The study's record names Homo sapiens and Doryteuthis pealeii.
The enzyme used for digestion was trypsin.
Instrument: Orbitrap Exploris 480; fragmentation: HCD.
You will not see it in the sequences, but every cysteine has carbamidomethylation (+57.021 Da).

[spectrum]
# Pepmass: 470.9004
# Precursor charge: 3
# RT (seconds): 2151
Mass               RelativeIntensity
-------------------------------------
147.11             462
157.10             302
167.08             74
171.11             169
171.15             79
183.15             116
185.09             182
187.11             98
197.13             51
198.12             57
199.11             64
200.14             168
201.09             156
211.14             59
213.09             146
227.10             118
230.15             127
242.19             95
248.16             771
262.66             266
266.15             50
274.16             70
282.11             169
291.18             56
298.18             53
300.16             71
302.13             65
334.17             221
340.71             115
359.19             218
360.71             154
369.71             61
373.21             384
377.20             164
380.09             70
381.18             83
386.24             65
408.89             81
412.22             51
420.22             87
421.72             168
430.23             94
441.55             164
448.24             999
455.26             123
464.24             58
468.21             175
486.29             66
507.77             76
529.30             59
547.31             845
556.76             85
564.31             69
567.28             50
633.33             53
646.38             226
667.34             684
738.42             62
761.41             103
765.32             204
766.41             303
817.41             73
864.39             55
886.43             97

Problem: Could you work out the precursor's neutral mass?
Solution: That works out to 1409.679 Da: (m/z − 1.00728) × 3.

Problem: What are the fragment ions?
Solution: 147.11 [y1]; 248.16 [y2]; 377.20 [y3]; 448.24 [y4]; 547.31 [y5]; 274.16 [y5 2+]; 646.38 [y6]; 761.41 [y7]; 200.14 [b2]; 386.24 [b4]; 765.32 [b7]; 864.39 [b8]; 230.15 [y2-H2O]; 359.19 [y3-H2O]; 430.23 [y4-H2O]; 529.30 [y5-H2O]; 464.24 [y9-H3PO4 2+]; 455.26 [b5-H3PO4]; 667.34 [b7-H3PO4]; 334.17 [b7-H3PO4 2+]; 766.41 [b8-H3PO4]; 171.11 [internal VA]; 185.09 [internal PD-CO]; 187.11 [internal SV]; 201.09 [internal AE]; 213.09 [internal PD]; 300.16 [internal VAE]; 302.13 [internal AET]; 380.09 [internal S(ph)PD]

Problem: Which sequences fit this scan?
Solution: AKSVS(ph)PDVVAETK (99%)

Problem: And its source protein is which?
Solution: Neurofilament protein (NF220, Q25388, Doryteuthis pealeii), residues 489 to 501.

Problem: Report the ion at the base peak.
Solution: The ion at m/z 448.24 is y4, corresponding to the last 4 residues (AETK), charge 1+.